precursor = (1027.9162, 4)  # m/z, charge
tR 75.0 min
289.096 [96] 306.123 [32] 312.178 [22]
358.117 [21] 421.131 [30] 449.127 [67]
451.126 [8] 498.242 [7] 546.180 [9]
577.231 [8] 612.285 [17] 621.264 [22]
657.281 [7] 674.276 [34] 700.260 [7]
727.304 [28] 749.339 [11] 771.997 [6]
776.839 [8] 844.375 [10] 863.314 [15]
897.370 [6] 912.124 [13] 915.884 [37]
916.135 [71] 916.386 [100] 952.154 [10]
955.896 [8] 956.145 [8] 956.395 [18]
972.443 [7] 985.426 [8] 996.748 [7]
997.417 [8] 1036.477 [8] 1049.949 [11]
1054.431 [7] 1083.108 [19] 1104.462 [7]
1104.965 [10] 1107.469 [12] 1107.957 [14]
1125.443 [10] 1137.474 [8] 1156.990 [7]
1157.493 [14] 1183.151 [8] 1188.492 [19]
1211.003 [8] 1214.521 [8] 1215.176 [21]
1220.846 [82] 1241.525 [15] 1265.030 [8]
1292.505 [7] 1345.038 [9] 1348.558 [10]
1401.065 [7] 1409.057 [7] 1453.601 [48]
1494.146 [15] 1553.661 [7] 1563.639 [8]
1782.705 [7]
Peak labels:
312.178: y2 +HR
498.242: y4 +GE
612.285: y5 +N
749.339: y6 +H
1241.525: y10
621.264: y10(2+)
1453.601: y12 +PD
727.304: y12(2+)
776.839: y13(2+) +V
985.426: y16(2+) +C[Carbamidomethyl]KE
657.281: y16(3+)
1049.949: y17(2+) +E
1107.469: y18(2+) +D
1156.990: y19(2+) +V
1265.030: y21(2+) +TD
1345.038: y22(2+) +C[Carbamidomethyl]
1188.492: y31(3+)
1220.846: y32(3+) +P
955.896: y33(4+) +C[Carbamidomethyl]
289.096: b3 +C[Carbamidomethyl]GA
449.127: b4 +C[Carbamidomethyl]
546.180: b5 +P
700.260: b7 +PG
863.314: b8 +Y
1292.505: b13
577.231: y9-NH3(2+)
421.131: a4
956.145: y33(4+) iso1
956.395: y33(4+) iso2
1157.493: y19(2+) iso1
Proposed peptide: C[Carbamidomethyl]GAC[Carbamidomethyl]PPGYSGN[Deamidated]GIQC[Carbamidomethyl]TDVDEC[Carbamidomethyl]KEVPDAC[Carbamidomethyl]FNHNGEHR
ID confidence: near certain, 98%
PTMs: carbamidomethylation on C1, carbamidomethylation on C4, deamidation on N11, carbamidomethylation on C15, carbamidomethylation on C21 and carbamidomethylation on C28
Formula: C165H246N52O62S5
Precursor mass error: +1.4 ppm
Explained intensity: 53%
Backbone bonds with an ion: 19 of 35
Source protein: Thrombospondin-1 (THBS1, P07996)
Residues: 572-607
Protein's organism: Homo sapiens
Neutral mass: 4107.636 Da
Order taken from the database: C1-A3, P6-G7, S9-I13, T16-D17, C21-E23, P25-D26, A27-N30, G33-E34, H35-R36

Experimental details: Taxon: Homo sapiens. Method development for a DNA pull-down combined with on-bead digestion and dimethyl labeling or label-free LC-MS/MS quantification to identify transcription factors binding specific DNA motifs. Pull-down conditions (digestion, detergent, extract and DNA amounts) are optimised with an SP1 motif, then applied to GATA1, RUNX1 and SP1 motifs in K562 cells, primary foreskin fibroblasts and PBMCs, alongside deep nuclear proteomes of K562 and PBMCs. Sample conditions: material: peripheral blood mononuclear cell nuclear extract; treatment: none (nuclear proteome); extract: nuclear extract, FASP digest; method: label-free, SAX fractionation; fraction: SAX pH 3. The digestion used trypsin. Spectra were acquired by HCD fragmentation.